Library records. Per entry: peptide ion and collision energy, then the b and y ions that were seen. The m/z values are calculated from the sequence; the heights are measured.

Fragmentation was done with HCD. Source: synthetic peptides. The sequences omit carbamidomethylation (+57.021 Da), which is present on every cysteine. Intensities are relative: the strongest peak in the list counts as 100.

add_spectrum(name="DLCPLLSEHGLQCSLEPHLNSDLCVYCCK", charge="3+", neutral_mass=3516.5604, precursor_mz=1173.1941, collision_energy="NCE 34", mz=[147.113, 229.118, 307.143, 389.149, 467.174, 486.202, 599.286, 630.237, 729.306, 833.363, 889.336, 1002.421, 1318.522, 1363.667, 1395.138, 1431.607, 1565.217, 1665.718], intensity=[18, 100, 45, 73, 59, 15, 19, 61, 17, 31, 33, 36, 30, 62, 29, 29, 18, 34], annotation=["y1", "b2", "y2", "b3", "y3", "b4", "b5", "y4", "y5", "y13 2+", "y6", "y7", "y10", "b12", "b24 2+", "y11", "y26 2+", "y13"])

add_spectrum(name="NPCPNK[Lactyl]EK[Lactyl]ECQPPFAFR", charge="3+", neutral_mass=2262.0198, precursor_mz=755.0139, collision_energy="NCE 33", mz=[175.119, 212.103, 319.176, 322.187, 367.703, 393.224, 540.293, 576.269, 637.346, 734.398, 862.457, 971.427], intensity=[10, 4, 10, 4, 20, 6, 5, 1, 28, 100, 12, 2], annotation=["y1", "b2", "y5 2+", "y2", "y6 2+", "y3", "y4", "y9 2+", "y5", "y6", "y7", "b15 2+"])

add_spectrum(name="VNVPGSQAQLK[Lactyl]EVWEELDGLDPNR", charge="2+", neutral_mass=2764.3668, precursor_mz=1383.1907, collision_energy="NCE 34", mz=[175.119, 214.119, 386.215, 501.242, 671.347, 786.370, 786.374, 899.458, 1157.543, 1343.623, 1442.691], intensity=[32, 21, 100, 10, 24, 10, 10, 11, 11, 14, 11], annotation=["y1", "b2", "y3", "y4", "y6", "y13 2+", "y7", "y8", "y10", "y11", "y12"])